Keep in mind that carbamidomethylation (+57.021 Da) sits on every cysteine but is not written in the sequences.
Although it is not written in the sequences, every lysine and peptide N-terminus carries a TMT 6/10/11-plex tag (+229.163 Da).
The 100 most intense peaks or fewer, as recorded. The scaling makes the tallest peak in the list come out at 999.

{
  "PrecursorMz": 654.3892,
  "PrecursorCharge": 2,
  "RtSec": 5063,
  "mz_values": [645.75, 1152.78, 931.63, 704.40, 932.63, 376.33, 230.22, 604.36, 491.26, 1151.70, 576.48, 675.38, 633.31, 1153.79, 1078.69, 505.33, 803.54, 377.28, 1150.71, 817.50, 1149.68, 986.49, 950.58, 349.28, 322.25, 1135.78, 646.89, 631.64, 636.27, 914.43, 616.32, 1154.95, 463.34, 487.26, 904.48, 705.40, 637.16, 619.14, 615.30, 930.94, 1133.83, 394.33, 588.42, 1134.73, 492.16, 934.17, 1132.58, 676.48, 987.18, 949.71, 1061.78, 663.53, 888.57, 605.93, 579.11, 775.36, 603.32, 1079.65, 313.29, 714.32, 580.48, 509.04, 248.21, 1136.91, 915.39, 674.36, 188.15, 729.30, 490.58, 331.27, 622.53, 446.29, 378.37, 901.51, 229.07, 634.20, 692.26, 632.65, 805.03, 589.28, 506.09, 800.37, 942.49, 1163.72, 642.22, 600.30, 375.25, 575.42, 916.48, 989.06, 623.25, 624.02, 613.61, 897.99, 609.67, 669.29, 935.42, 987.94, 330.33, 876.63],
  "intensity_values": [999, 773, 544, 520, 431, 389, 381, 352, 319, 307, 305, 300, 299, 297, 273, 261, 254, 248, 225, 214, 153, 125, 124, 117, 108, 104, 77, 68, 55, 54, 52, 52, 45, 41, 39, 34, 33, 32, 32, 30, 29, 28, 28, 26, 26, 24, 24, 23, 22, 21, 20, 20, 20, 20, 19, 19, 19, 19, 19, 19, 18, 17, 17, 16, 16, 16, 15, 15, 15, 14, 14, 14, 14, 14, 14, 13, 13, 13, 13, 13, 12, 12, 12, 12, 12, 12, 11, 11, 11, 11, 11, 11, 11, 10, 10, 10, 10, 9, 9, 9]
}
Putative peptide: FNLAQEK [99%]
Chemical formula: C54[13C]8H100N12[15N]2O16; Error: -0.9 ppm; Intensity explained: 54%; Bonds covered: 6 of 6; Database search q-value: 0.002; Taxon: Paratrimastix pyriformis
Fragment ions: 645.75 -> precursor-H2O++ | 931.63 -> y6+ | 704.40 -> y4+ | 376.33 -> y1+ | 604.36 -> b3+ | 491.26 -> b2+ | 576.48 -> a3+ | 675.38 -> b4+ | 633.31 -> y3+ | 505.33 -> y2+ | 803.54 -> b5+ | 377.28 -> b1+ | 817.50 -> y5+ | 349.28 -> a1+ | 616.32 -> y3-NH3+ | 463.34 -> a2+ | 487.26 -> y2-H2O+ | 904.48 -> a6+ | 705.40 -> y4+ 13C | 615.30 -> y3-H2O+ | 492.16 -> b2+ 13C | 676.48 -> b4+ 13C | 378.37 -> b1+ 13C | 634.20 -> y3+ 13C

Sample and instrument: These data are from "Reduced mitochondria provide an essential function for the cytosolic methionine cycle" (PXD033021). The analysed material came from Paratrimastix pyriformis. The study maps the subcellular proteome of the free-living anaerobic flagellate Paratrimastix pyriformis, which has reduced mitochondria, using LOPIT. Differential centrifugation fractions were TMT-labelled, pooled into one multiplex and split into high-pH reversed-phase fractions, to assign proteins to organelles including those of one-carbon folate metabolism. Conditions of this sample: material: cells; tmt channels: differential centrifugation subcellular fractions (LOPIT). Proteolysis was carried out with trypsin. The mass spectrometer used was Orbitrap Fusion, with CID as the fragmentation method. Expect fragment mass errors of up to 0.5 m/z.